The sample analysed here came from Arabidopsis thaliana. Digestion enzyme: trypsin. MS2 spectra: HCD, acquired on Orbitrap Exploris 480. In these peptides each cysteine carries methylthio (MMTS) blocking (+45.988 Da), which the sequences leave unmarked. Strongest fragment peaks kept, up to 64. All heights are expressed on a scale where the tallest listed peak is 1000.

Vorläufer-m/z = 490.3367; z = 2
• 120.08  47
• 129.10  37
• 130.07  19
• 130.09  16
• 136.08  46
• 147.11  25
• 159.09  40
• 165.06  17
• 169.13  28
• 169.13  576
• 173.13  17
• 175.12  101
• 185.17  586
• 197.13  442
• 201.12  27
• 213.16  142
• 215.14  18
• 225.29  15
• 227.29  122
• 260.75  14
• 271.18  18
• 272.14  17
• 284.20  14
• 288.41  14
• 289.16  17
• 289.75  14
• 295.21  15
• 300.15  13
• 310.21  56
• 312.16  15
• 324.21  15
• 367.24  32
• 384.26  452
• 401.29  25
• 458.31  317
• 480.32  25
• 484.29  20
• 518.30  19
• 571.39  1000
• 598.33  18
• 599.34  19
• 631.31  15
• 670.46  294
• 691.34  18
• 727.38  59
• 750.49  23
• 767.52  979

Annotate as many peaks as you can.
169.13 = PV-CO internal; 175.12 = y1; 185.17 = a2; 197.13 = PV internal; 213.16 = b2; 271.18 = y2-NH3; 284.20 = IGI internal; 310.21 = b3; 367.24 = PVIG internal; 384.26 = y7++; 401.29 = y3; 458.31 = y4; 480.32 = PVIGI internal; 571.39 = y5; 670.46 = y6; 750.49 = y7-NH3; 767.52 = y7

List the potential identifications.
  VIPVIGILR	0.99